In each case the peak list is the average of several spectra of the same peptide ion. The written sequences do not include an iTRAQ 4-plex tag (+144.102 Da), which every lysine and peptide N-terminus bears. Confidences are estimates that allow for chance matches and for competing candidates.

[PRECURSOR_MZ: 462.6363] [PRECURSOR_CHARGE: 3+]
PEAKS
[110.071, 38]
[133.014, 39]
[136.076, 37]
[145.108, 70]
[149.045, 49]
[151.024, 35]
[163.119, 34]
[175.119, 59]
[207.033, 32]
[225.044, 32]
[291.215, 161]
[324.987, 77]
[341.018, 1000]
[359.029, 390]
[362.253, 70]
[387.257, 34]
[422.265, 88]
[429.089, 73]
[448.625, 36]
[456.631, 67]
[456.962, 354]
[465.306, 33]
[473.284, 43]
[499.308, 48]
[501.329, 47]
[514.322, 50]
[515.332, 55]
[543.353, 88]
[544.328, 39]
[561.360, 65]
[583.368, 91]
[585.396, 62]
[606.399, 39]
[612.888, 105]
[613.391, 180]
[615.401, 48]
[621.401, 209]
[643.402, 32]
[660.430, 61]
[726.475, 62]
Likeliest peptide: RGVGVLVNKR
How sure: 0.99
Modified residues: only the fixed ones
Molecular formula: C55[13C]6H112N20[15N]2O14
Theoretical neutral mass: 1384.8870 Da
Cleavages seen: 7 of 9
Marked peaks: 175.119 y1 +R, 561.360 y3 +NK, 660.430 y4 +V, 387.257 y5^2 +L, 465.306 y7^2 +GV, 543.353 y9^2 +GV, 514.322 b4, 613.391 b5 +V, 726.475 b6 +L, 606.399 b9^2 +VNK, 544.328 y3-NH3, 643.402 y4-NH3, 585.396 a5, 456.631 precursor-H2O^3, 456.962 precursor-NH3^3, 145.108 tag ion

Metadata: The material is from Plasmodium falciparum. Frag. method: HCD.